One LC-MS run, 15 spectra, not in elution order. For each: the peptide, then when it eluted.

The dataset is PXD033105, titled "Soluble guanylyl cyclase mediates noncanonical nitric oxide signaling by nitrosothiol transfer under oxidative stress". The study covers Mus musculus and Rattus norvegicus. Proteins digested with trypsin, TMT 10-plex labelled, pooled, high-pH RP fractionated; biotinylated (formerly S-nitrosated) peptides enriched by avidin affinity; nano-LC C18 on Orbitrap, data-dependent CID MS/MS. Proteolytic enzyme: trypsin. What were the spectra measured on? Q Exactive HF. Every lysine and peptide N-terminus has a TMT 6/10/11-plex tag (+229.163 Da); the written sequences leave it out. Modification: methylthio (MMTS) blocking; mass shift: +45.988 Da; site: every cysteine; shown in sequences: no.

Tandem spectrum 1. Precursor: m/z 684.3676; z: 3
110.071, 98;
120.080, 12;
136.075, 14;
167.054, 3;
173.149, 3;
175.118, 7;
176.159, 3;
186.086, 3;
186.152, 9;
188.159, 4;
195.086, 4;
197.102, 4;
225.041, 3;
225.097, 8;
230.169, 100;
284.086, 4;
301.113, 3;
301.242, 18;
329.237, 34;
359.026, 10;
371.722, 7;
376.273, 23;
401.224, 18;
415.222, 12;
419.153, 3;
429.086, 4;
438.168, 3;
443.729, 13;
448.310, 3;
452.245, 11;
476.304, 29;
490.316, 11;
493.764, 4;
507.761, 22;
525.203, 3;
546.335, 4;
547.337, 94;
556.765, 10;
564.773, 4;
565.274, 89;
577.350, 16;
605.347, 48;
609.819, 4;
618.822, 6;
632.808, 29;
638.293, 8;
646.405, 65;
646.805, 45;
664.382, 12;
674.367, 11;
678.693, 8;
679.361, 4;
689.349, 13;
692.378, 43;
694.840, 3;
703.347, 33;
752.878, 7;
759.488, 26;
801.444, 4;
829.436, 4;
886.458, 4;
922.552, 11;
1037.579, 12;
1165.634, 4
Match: VFESHGQDYLVGNK (99%)
Explained peaks:
230.169,intact tag
110.071,Imm-H
547.337,y3
565.274,b8^2
646.405,y4
605.347,b3
646.805,b9^2
692.378,b4
329.237,b1
703.347,b10^2
476.304,b2
759.488,y5
376.273,y1
507.761,b7^2
301.242,a1
577.350,a3
136.075,Imm-Y
443.729,b6^2
1037.579,y7
664.382,a4
415.222,b5^2
120.080,Imm-F
674.367,b4-H2O
490.316,y2
922.552,y6
556.765,b8-NH3^2
225.097,internal SH
638.293,b9-NH3^2
678.693,parent-NH3^3
752.878,b11^2
195.086,internal HG
829.436,b5
886.458,b6
1165.634,y8
801.444,a5
197.102,internal SH-CO
301.113,internal GQD
438.168,internal HGQD
186.086,internal GQ
694.840,b10-NH3^2
448.310,a2
RT (min): 130.0

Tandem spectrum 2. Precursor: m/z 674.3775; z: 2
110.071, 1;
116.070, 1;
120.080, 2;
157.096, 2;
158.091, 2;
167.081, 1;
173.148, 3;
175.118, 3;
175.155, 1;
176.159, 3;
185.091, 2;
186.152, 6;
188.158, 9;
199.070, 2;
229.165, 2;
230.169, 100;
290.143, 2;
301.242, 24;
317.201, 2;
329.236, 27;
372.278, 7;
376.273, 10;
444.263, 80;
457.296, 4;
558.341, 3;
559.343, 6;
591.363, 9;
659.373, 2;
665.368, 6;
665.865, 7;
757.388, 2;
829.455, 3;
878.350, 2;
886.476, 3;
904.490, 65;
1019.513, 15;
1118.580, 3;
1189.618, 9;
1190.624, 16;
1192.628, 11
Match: VDPSESQK (90%)
Explained peaks:
230.169,intact tag
444.263,b2
904.490,y6
329.236,b1
301.242,a1
1019.513,y7
376.273,y1
591.363,y3
665.865,parent-NH3^2
665.368,parent-H2O^2
886.476,y6-H2O
757.388,b5
185.091,internal PS
157.096,internal PS-CO
167.081,internal PS-H2O
RT (min): 74.8

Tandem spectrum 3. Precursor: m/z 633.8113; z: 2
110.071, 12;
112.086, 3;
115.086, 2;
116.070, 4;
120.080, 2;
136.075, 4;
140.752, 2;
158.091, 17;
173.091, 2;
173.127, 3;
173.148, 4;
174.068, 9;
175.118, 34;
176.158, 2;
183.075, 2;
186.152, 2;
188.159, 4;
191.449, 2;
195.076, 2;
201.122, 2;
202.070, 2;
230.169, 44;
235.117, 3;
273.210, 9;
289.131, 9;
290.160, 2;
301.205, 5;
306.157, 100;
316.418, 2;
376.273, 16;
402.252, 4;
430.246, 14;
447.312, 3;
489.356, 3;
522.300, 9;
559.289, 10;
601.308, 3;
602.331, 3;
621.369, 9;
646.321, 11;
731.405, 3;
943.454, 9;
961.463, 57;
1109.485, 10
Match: AEESLSDMR (99%)
Explained peaks:
306.157,y2
961.463,b7
230.169,intact tag
175.118,y1
158.091,y1-NH3
430.246,b2
646.321,b4
559.289,b3
273.210,a1
289.131,y2-NH3
943.454,b7-H2O
301.205,b1
402.252,a2
173.127,internal SL-CO
112.086,Imm-R-NH3
201.122,internal SL
RT (min): 91.7

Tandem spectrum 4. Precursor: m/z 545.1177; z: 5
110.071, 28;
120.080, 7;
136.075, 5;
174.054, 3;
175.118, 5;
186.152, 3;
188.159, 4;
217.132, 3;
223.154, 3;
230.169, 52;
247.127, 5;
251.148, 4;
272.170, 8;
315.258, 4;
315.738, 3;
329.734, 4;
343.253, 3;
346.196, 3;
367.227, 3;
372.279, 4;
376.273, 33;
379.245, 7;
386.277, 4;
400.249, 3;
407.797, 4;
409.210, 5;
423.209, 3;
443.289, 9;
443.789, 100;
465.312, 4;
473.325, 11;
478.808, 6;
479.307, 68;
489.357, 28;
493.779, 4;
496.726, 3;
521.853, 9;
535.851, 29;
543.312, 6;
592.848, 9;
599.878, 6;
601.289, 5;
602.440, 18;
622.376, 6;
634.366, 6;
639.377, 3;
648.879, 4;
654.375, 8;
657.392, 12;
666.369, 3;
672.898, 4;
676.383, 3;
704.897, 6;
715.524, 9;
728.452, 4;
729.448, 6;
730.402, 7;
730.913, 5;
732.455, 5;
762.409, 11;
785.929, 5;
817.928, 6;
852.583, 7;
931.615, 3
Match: AKLDALQDTGM[+15.9949]NHHLLLK (99%)
Explained peaks:
443.789,b4^2
479.307,b5^2
230.169,intact tag
376.273,y1
535.851,b6^2
110.071,Imm-H
489.357,y2
602.440,y3
657.392,b8^2
762.409,y11^2
715.524,y4
654.375,y9^2
852.583,y5
599.878,b7^2
704.897,y10^2
622.376,y9-CH4SO^2
817.928,y12-NH3^2
648.879,b8-NH3^2
251.148,internal HL
672.898,y10-CH4SO^2
329.734,b2^2
386.277,b3^2
223.154,internal HL-CO
RT (min): 128.0

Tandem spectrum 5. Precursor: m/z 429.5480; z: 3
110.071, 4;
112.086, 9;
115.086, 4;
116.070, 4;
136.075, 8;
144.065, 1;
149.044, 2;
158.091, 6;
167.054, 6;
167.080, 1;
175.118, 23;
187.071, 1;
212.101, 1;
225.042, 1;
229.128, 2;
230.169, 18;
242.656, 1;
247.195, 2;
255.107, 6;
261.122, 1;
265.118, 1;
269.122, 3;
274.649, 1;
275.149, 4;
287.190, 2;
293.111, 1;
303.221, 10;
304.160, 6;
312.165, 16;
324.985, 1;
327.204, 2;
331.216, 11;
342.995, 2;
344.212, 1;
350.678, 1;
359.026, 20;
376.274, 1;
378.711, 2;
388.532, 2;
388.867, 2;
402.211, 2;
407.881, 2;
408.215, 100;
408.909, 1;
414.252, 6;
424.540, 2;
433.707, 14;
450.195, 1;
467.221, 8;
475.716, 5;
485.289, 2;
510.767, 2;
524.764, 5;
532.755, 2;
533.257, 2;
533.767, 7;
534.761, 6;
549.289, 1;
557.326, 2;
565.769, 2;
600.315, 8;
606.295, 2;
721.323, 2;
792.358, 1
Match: TM[+15.9949]ADRYER (99%)
Explained peaks:
408.215,parent-CH4SO^3
175.118,y1
230.169,intact tag
312.165,y4^2
331.216,b1
303.221,a1
112.086,Imm-R-NH3
136.075,Imm-Y
467.221,y3
600.315,b4-CH4SO
414.252,b2-CH4SO
158.091,y1-NH3
304.160,y2
485.289,b3-CH4SO
721.323,y5-NH3
606.295,y4-NH3
450.195,y3-NH3
792.358,y6-NH3
549.289,b3
RT (min): 34.0

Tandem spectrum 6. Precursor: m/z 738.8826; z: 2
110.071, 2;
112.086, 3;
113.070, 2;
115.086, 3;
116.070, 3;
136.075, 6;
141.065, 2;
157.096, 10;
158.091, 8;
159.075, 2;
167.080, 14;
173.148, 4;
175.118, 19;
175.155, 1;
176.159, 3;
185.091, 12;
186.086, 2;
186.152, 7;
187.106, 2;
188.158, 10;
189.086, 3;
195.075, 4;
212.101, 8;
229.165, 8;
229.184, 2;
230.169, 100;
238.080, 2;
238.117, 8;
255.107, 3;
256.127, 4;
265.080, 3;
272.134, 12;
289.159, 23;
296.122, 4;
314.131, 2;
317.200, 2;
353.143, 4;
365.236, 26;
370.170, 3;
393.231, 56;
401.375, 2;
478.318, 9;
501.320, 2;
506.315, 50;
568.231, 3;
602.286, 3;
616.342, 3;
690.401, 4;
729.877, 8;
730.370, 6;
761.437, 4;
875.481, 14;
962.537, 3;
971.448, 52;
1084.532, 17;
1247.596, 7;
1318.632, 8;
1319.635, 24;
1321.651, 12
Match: YLPSANPSENR (99%)
Explained peaks:
230.169,intact tag
393.231,b1
971.448,y9
506.315,b2
365.236,a1
289.159,y2
175.118,y1
1084.532,y10
167.080,internal PS-H2O
875.481,b6
272.134,y2-NH3
185.091,internal PS
157.096,internal PS-CO
478.318,a2
158.091,y1-NH3
238.117,internal PSA-H2O
729.877,parent-H2O^2
212.101,internal NP
136.075,Imm-Y
730.370,parent-NH3^2
296.122,internal PSE-H2O
761.437,b5
256.127,internal PSA
690.401,b4
370.170,internal PSAN
112.086,Imm-R-NH3
602.286,y5
314.131,internal PSE
141.065,internal SA-H2O
186.086,internal AN
159.075,internal SA
RT (min): 96.8

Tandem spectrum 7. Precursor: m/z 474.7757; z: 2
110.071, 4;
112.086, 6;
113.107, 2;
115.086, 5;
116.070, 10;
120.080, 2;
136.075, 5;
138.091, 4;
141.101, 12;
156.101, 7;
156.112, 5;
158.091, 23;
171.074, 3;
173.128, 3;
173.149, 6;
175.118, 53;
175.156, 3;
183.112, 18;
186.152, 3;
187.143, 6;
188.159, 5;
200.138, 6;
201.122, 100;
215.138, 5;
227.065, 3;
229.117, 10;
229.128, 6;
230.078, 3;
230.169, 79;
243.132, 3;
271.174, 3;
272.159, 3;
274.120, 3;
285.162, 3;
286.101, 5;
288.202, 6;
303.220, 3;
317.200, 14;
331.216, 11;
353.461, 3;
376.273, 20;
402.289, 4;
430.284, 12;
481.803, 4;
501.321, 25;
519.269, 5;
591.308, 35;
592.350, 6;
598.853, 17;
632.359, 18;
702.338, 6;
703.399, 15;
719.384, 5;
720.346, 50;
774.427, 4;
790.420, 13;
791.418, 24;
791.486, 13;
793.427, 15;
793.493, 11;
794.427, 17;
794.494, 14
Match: SIAMAAR (98%)
Explained peaks:
230.169,intact tag
175.118,y1
501.321,b3
158.091,y1-NH3
632.359,b4
703.399,b5
317.200,b1
430.284,b2
112.086,Imm-R-NH3
229.128,y2-NH3
519.269,y5
774.427,b6
402.289,a2
274.120,internal AMA
RT (min): 74.2

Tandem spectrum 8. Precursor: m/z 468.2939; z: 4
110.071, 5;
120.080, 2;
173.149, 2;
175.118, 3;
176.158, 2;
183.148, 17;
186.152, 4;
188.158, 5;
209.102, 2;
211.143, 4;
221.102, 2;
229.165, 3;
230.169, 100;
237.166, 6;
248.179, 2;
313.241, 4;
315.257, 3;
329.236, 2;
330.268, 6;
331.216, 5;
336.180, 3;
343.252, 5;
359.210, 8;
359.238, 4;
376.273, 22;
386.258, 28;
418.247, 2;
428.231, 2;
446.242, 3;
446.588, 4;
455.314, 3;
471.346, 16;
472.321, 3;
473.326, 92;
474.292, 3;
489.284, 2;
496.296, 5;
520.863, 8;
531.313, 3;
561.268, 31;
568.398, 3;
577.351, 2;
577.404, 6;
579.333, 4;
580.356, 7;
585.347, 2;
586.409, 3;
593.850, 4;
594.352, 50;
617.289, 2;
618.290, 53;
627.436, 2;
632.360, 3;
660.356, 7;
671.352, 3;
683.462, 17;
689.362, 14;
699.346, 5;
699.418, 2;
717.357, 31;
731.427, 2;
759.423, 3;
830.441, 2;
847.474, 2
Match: ESDGVLKPLPK (99%)
Explained peaks:
230.169,intact tag
473.326,y2
618.290,b4
594.352,b7^2
717.357,b5
561.268,b3
376.273,y1
183.148,internal PL-CO
683.462,y4
471.346,internal LK
689.362,a5
359.210,b1
520.863,y5^2
577.404,y6^2
237.166,y2^2
331.216,a1
699.346,b5-H2O
211.143,internal PL
446.242,b2
455.314,y2-H2O
568.398,y3-H2O
586.409,y3
428.231,b2-H2O
585.347,b7-H2O^2
830.441,b6
699.418,b9^2
627.436,internal GVLK
418.247,a2
RT (min): 119.7

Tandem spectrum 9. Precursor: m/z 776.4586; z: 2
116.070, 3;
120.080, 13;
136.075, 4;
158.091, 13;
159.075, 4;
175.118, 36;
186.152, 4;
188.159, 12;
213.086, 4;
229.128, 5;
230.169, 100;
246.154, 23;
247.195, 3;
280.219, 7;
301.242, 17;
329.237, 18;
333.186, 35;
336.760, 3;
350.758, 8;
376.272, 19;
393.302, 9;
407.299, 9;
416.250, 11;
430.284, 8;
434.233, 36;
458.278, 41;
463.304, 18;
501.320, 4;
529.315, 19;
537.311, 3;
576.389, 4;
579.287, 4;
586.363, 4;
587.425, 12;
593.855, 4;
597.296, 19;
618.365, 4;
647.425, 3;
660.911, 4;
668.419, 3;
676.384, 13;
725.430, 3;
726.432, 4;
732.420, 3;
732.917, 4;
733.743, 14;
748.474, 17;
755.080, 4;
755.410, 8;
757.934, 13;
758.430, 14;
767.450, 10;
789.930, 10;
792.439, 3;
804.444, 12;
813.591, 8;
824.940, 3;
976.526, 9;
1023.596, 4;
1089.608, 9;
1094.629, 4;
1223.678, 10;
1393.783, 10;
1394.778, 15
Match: VEAFQTAISK (99%)
Explained peaks:
230.169,intact tag
458.278,b2
529.315,b3
376.272,y1
329.237,b1
463.304,y2
301.242,a1
748.474,y5
120.080,Imm-F
676.384,b4
804.444,b5
767.450,parent-H2O^2
1223.678,y9
1089.608,b8
976.526,b7
430.284,a2
1094.629,y8
1023.596,y7
576.389,y3
501.320,a3
647.425,y4
Likely also present: KLLM[+15.9949]M[+15.9949]AGIDDCYTSAR, charge 3, m/z 775.39; its peaks: y1 175.118, y2 246.154, y3 333.186, y4 434.233, y5 597.296, b3 813.591
RT (min): 148.2

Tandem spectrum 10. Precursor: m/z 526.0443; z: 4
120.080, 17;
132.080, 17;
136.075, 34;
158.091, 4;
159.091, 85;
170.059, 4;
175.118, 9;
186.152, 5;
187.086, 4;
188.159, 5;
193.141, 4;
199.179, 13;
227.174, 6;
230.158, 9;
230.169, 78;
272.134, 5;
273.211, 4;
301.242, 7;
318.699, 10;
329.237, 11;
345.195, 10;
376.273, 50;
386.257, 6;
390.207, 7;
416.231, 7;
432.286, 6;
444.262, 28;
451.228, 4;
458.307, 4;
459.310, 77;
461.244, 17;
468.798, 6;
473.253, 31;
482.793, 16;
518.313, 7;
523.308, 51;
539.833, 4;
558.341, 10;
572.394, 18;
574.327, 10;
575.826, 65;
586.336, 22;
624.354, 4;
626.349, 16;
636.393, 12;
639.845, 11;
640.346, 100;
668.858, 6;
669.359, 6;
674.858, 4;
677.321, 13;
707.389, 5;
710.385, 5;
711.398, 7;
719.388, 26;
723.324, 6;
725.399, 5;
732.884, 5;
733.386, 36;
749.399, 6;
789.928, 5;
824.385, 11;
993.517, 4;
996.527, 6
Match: VDYKADEWLM[+15.9949]K (99%)
Explained peaks:
640.346,b7^2
159.091,Imm-W
230.169,intact tag
459.310,y2-CH4SO
575.826,b6^2
523.308,y2
376.273,y1
733.386,b8^2
136.075,Imm-Y
444.262,b2
572.394,y3-CH4SO
482.793,b4^2
636.393,y3
329.237,b1
318.699,y3^2
301.242,a1
518.313,b5^2
707.389,internal DYKA
789.928,b9^2
Likely also present: DAGIYTCIATNR, charge 3, m/z 524.93; its peaks: y1 175.118, y3 390.207, b2 416.231, y4 461.244, b3 473.253, y5 574.327, b4 586.336, y6 723.324, b5 749.399
RT (min): 154.0

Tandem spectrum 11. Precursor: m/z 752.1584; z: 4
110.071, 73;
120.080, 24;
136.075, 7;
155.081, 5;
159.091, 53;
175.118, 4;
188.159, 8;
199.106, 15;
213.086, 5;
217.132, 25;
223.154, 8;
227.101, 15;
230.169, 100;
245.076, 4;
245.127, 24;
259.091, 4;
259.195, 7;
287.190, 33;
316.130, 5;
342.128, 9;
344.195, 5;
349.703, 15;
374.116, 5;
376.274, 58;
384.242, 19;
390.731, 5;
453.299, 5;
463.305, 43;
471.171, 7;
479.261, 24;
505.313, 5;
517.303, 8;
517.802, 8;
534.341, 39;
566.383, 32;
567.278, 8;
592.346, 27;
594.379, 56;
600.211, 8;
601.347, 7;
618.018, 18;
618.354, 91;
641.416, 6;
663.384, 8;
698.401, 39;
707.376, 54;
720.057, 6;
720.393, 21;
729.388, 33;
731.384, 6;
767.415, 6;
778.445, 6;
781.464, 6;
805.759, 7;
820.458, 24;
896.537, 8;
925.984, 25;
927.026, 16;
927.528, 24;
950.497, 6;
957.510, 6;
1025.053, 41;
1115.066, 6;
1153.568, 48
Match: GPPLWEEDPGAKDVVHIDSEK (99%)
Explained peaks:
230.169,intact tag
618.354,y13^3
110.071,Imm-H
376.274,y1
594.379,b4
707.376,y4
159.091,Imm-W
1153.568,b8
1025.053,b15^2
698.401,internal PGAKD
729.388,b16^3
287.190,b1
566.383,a4
592.346,y3
925.984,b13^2
479.261,y6^2
927.528,y13^2 M+1
820.458,y5
384.242,b2
927.026,y13^2
342.128,internal EDP
471.171,internal EEDP
601.347,internal GAKD
259.195,a1
957.510,y6
505.313,y2
374.116,internal EED
453.299,a3
316.130,internal WE
155.081,internal PG
213.086,internal DP
259.091,internal EE
245.076,internal ED
RT (min): 153.9

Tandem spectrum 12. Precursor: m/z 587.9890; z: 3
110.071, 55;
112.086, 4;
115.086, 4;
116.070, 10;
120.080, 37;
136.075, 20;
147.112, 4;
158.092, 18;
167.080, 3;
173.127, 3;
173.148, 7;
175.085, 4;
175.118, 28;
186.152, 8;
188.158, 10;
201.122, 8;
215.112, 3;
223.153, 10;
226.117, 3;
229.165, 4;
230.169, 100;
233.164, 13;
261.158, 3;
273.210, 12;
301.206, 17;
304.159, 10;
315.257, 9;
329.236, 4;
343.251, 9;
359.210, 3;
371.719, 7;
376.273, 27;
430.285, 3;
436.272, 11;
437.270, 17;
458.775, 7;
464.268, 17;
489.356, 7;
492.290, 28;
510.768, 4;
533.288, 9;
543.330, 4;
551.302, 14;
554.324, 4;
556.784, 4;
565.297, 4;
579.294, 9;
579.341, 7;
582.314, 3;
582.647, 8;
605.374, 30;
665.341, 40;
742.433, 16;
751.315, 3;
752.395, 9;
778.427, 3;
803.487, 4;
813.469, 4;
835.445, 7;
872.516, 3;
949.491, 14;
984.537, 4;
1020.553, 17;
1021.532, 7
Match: AYSNLGNAHIFLGR (99%)
Explained peaks:
230.169,intact tag
110.071,Imm-H
665.341,b4
120.080,Imm-F
605.374,y5
492.290,y4
175.118,y1
136.075,Imm-Y
158.092,y1-NH3
464.268,b2
301.206,b1
742.433,y6
949.491,b7
551.302,b3
233.164,internal IF-CO
273.210,a1
436.272,a2
579.294,b9^2
533.288,b3-H2O
835.445,b6
371.719,y6^2
112.086,Imm-R-NH3
813.469,y7
984.537,y9
215.112,y2-NH3
778.427,b5
261.158,internal IF
582.314,parent-NH3^3
RT (min): 137.1

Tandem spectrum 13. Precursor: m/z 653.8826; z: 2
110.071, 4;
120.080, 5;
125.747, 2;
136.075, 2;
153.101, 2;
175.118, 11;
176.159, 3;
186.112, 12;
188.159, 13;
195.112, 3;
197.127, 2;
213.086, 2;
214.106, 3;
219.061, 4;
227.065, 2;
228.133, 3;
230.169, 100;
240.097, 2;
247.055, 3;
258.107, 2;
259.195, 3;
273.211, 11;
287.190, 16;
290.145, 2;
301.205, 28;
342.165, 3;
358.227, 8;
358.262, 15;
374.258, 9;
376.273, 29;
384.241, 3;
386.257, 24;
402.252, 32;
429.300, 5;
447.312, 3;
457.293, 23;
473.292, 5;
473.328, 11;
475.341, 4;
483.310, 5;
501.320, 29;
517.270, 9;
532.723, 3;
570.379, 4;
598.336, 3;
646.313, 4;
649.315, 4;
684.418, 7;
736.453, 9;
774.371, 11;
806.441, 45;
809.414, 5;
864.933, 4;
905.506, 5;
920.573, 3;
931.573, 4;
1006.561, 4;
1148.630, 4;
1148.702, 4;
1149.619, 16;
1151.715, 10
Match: ATVPCLAK (98%)
Explained peaks:
230.169,intact tag
806.441,y5
402.252,b2
501.320,b3
376.273,y1
301.205,b1
358.262,y1-H2O
273.211,a1
473.328,a3
374.258,a2
429.300,y2-H2O
905.506,y6
483.310,b3-H2O
1006.561,y7
384.241,b2-H2O
447.312,y2
Likely also present: GVAINFVK, charge 2, m/z 653.42; its peaks: b2 386.257, b3 457.293, y2 475.341, b4 570.379, b5 684.418, y4 736.453, y6 920.573
RT (min): 148.0

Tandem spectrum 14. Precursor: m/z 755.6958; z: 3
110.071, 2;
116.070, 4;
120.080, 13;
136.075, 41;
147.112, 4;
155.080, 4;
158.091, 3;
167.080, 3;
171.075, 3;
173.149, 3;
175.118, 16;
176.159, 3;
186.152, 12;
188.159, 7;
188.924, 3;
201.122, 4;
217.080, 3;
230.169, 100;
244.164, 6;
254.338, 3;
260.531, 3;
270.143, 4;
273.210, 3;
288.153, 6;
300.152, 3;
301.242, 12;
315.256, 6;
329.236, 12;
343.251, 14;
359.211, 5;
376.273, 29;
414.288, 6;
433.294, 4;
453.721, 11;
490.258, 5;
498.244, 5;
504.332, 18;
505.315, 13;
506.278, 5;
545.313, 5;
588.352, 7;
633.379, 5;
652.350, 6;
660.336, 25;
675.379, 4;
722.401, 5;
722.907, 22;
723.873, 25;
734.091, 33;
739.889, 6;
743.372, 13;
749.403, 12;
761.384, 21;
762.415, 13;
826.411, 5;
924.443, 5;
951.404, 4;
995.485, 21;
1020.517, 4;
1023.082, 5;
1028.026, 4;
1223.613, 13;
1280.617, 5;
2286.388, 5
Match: VSEDTYALDSESSM[+15.9949]EK (99%)
Explained peaks:
230.169,intact tag
136.075,Imm-Y
376.273,y1
660.336,b4
995.485,b7
761.384,b5
743.372,b5-H2O
762.415,y5-CH4SO
505.315,y2
329.236,b1
301.242,a1
588.352,y3-CH4SO
652.350,y3
826.411,y5
924.443,b6
545.313,b3
675.379,y4-CH4SO
300.152,internal ALD
RT (min): 125.2

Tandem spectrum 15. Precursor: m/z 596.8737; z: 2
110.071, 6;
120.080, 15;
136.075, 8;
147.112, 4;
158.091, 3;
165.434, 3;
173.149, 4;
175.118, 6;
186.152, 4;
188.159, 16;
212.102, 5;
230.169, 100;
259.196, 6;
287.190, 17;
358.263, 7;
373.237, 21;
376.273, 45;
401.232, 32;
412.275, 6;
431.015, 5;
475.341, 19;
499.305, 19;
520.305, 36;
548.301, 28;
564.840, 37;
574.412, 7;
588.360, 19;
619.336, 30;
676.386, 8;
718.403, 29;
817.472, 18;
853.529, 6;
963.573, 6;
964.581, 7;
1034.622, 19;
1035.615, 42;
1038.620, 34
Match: GNFAVVK (99%)
Explained peaks:
230.169,intact tag
376.273,y1
520.305,a3
401.232,b2
619.336,b4
718.403,b5
548.301,b3
373.237,a2
588.360,parent-NH3^2
475.341,y2
817.472,b6
287.190,b1
120.080,Imm-F
358.263,y1-H2O
574.412,y3
259.196,a1
RT (min): 113.4